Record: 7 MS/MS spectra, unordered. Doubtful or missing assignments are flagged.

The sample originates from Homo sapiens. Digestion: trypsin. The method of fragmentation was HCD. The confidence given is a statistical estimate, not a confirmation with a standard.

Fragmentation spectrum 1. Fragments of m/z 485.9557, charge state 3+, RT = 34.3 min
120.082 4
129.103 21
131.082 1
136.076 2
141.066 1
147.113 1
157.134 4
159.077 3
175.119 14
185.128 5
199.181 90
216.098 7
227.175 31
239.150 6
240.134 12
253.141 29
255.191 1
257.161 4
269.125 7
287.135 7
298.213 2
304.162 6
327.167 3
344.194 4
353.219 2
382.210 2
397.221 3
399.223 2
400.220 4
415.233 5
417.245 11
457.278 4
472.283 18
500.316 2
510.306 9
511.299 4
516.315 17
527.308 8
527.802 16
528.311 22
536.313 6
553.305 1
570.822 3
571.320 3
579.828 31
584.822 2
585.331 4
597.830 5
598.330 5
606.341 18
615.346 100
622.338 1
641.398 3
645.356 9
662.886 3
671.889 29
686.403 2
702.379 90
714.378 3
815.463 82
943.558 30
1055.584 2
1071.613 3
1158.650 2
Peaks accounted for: 131.082 = int AS-CO, 141.066 = int AS-H2O, 157.134 = int LA-CO, 159.077 = int AS, 175.119 = y1, 185.128 = int LA, 199.181 = a2, 216.098 = int SQ, 227.175 = b2, 257.161 = int QK, 287.135 = y2-NH3, 298.213 = b3, 304.162 = y2, 344.194 = int SQK, 399.223 = int LGEV, 400.220 = y3-NH3, 415.233 = int ASQK, 417.245 = y3, 457.278 = int SQKL, 472.283 = y8++, 516.315 = y4, 527.308 = y9-H2O++, 527.802 = y9-NH3++, 536.313 = y9++, 570.822 = y10-H2O++, 571.320 = y10-NH3++, 579.828 = y10++, 606.341 = y11-H2O++, 615.346 = y11++, 641.398 = b6, 645.356 = y5, 662.886 = y12-H2O++, 671.889 = y12++, 702.379 = y6, 815.463 = y7, 943.558 = y8, 1071.613 = y9, 1158.650 = y10
Best hit: LLASQKLGEVLER
Match confidence: near certain
Lower-ranked matches: none in contention
PTMs: none | Precursor mass error: -0.3 ppm | Taxon: Homo sapiens

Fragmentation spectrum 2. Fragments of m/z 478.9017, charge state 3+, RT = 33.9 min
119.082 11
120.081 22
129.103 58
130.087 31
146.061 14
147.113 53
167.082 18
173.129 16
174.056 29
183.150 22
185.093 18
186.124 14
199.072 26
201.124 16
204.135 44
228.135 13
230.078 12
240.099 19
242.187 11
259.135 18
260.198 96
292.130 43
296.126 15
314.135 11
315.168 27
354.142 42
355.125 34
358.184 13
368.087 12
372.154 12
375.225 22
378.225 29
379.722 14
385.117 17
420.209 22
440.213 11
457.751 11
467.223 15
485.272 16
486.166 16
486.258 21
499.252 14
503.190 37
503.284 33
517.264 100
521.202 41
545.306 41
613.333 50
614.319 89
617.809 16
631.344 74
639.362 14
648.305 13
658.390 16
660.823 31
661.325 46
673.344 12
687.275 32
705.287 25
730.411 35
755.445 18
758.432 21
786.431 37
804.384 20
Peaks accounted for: 120.081 = imm(F), 129.103 = y1-H2O, 130.087 = y1-NH3, 147.113 = y1, 173.129 = a2, 186.124 = y2-H2O, 201.124 = b2, 204.135 = y2, 259.135 = y5++, 296.126 = int PSE-H2O, 314.135 = int PSE, 315.168 = b3, 358.184 = int SNR, 420.209 = y4, 499.252 = y5-H2O, 517.264 = y5, 639.362 = b6, 648.305 = y6, 660.823 = y12++, 661.325 = y12++ 13C, 758.432 = a7, 786.431 = b7
Best hit: LSNRPAFMPSEGK isolated at M+1
Match confidence: likely
Lower-ranked matches: none in contention

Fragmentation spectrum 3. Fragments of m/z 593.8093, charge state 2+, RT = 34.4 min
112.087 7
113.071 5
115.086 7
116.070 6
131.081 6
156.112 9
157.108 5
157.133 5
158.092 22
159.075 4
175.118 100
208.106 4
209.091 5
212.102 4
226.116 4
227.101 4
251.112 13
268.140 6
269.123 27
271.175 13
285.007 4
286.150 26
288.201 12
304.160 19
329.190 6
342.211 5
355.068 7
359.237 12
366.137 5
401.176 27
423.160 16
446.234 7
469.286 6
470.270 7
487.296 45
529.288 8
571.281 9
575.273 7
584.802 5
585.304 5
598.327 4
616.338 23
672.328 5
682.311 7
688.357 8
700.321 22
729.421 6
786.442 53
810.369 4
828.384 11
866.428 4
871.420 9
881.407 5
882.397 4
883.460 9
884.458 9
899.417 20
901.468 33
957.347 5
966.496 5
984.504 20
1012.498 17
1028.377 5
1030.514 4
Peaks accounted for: 112.087 = imm(R-NH3), 157.108 = y1-H2O, 158.092 = y1-NH3, 175.118 = y1, 268.140 = b2-H2O, 269.123 = b2-NH3, 271.175 = y2-NH3, 286.150 = b2, 288.201 = y2, 342.211 = y3-NH3, 359.237 = y3, 401.176 = b3, 469.286 = y4-H2O, 470.270 = y4-NH3, 487.296 = y4, 529.288 = y9++, 571.281 = b5, 584.802 = parent-H2O++, 585.304 = parent-H2O++ 13C, 598.327 = y5-H2O, 616.338 = y5, 672.328 = a6, 682.311 = b6-H2O, 700.321 = b6, 729.421 = y6, 786.442 = y7, 810.369 = b7-H2O, 828.384 = b7, 871.420 = a8, 881.407 = b8-H2O, 882.397 = b8-NH3, 883.460 = y8-H2O, 884.458 = y8-H2O 13C, 899.417 = b8, 901.468 = y8, 984.504 = a9, 1012.498 = b9
Best hit: ERDGLEQALR
Match confidence: near certain
Lower-ranked matches: none in contention
PTMs: none | Precursor mass error: -5.2 ppm | Taxon: Homo sapiens

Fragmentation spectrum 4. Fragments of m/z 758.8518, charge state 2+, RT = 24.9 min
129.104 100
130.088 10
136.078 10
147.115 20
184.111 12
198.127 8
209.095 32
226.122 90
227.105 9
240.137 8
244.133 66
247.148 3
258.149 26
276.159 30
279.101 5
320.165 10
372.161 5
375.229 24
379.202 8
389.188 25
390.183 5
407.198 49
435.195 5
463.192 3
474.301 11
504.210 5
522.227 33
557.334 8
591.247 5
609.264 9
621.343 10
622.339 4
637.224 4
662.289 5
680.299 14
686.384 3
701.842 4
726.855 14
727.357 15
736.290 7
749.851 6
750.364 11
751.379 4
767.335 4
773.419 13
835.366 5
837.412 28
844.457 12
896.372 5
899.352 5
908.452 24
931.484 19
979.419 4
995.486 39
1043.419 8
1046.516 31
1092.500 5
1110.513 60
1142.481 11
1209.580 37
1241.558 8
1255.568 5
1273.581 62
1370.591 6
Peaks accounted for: 129.104 = y1-H2O, 130.088 = y1-NH3, 136.078 = imm(Y), 147.115 = y1, 226.122 = b2-H2O, 227.105 = b2-NH3, 244.133 = b2, 258.149 = y2-H2O, 276.159 = y2, 279.101 = int YD, 375.229 = y3, 379.202 = a3, 389.188 = b3-H2O, 407.198 = b3, 463.192 = int SEM[Oxidation]V, 474.301 = y4, 522.227 = b4, 557.334 = y5-CH4SO, 591.247 = b5-H2O, 609.264 = b5, 662.289 = b6-H2O, 680.299 = b6, 686.384 = y6-CH4SO, 726.855 = parent-CH4SO++, 727.357 = parent-CH4SO++ 13C, 749.851 = parent-H2O++, 767.335 = b7, 773.419 = y7-CH4SO, 837.412 = y7, 844.457 = y8-CH4SO, 896.372 = b8, 908.452 = y8, 931.484 = y9-CH4SO, 979.419 = b9-CH4SO, 995.486 = y9, 1043.419 = b9, 1046.516 = y10-CH4SO, 1092.500 = y10-H2O, 1110.513 = y10, 1142.481 = b10, 1209.580 = y11-CH4SO, 1241.558 = b11, 1255.568 = y11-H2O, 1273.581 = y11, 1370.591 = b12
Best hit: DKYDSASEM[Oxidation]VVEK
Match confidence: near certain
Lower-ranked matches: none in contention
PTMs: oxidation on M9 | Precursor mass error: +8.4 ppm

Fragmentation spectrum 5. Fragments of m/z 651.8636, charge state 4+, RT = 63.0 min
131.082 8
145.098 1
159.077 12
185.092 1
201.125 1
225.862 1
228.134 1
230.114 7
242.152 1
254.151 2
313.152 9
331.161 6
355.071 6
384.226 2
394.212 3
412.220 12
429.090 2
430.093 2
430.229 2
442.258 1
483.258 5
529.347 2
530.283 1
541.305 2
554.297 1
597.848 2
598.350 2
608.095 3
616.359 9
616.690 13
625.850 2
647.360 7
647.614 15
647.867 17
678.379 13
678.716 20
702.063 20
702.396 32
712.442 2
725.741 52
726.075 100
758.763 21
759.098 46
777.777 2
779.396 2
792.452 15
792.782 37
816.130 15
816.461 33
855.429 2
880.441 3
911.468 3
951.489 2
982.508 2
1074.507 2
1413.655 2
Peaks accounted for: 131.082 = a2, 159.077 = b2, 230.114 = b3, 242.152 = int VAA, 313.152 = b4-H2O, 331.161 = b4, 412.220 = b5-H2O, 430.229 = b5, 483.258 = b6-H2O, 529.347 = y4, 554.297 = b7-H2O, 616.359 = y17+++, 616.690 = y17+++ 13C, 647.360 = parent-H2O++++, 647.614 = parent-NH3++++, 647.867 = parent-NH3++++ 13C, 678.379 = y18+++, 678.716 = y18+++ 13C, 702.063 = y19+++, 702.396 = y19+++ 13C, 725.741 = y20+++, 726.075 = y20+++ 13C, 758.763 = y21+++, 759.098 = y21+++ 13C, 792.452 = y22+++, 792.782 = y22+++ 13C, 816.130 = y23+++, 816.461 = y23+++ 13C
Best hit: SAATVAAWGGWGGRPRPGNILLQLR
Match confidence: very likely
Lower-ranked matches: none in contention
PTMs: none | Precursor mass error: +2.1 ppm | Taxon: Homo sapiens

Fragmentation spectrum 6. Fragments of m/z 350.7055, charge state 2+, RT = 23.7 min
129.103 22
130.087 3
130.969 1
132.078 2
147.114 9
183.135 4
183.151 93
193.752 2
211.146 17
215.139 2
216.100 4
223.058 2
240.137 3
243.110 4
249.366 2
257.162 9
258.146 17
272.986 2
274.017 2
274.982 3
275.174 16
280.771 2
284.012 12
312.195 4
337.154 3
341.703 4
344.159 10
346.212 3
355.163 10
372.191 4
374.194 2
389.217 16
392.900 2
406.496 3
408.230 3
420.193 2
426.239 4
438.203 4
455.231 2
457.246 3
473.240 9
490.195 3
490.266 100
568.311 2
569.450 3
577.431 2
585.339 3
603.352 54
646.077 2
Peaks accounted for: 129.103 = y1-H2O, 130.087 = y1-NH3, 147.114 = y1, 183.151 = a2, 211.146 = b2, 215.139 = int IT, 216.100 = int TN, 243.110 = int NQ, 257.162 = y2-H2O, 258.146 = y2-NH3, 275.174 = y2, 312.195 = b3, 341.703 = parent-H2O++, 344.159 = int TNQ, 372.191 = y3-NH3, 389.217 = y3, 408.230 = b4-H2O, 426.239 = b4, 457.246 = int ITNQ, 473.240 = y4-NH3, 490.266 = y4, 585.339 = y5-H2O, 603.352 = y5
Best hit: PITNQK
Match confidence: near certain
Lower-ranked matches: none in contention
PTMs: none | Precursor mass error: +7.0 ppm | Taxon: Homo sapiens

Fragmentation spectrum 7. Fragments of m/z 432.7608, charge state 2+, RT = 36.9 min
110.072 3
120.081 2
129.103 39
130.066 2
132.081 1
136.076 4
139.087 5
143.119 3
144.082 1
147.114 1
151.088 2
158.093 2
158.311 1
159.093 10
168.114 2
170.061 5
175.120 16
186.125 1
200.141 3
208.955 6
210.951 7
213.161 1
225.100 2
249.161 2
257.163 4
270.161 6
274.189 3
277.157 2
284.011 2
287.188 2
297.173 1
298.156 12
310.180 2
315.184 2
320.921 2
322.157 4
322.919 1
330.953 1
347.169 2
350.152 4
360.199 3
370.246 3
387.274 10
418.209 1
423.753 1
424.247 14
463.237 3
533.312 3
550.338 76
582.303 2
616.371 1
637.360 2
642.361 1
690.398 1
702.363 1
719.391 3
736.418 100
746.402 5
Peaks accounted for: 136.076 = imm(Y), 158.093 = y1-NH3, 159.093 = imm(W), 175.120 = y1, 213.161 = int LV, 249.161 = int YL-CO, 257.163 = y2-NH3, 274.189 = y2, 277.157 = int YL, 287.188 = a2, 297.173 = b2-H2O, 298.156 = b2-NH3, 315.184 = b2, 322.157 = int WY-CO, 350.152 = int WY, 360.199 = y5-NH3++, 370.246 = y3-NH3, 387.274 = y3, 423.753 = parent-H2O++, 424.247 = parent-NH3++, 463.237 = int WYL, 533.312 = y4-NH3, 550.338 = y4, 690.398 = b5, 719.391 = y5-NH3, 736.418 = y5
Best hit: KWYLVR
Match confidence: near certain
Lower-ranked matches: none in contention
PTMs: none | Precursor mass error: +6.1 ppm | Taxon: Homo sapiens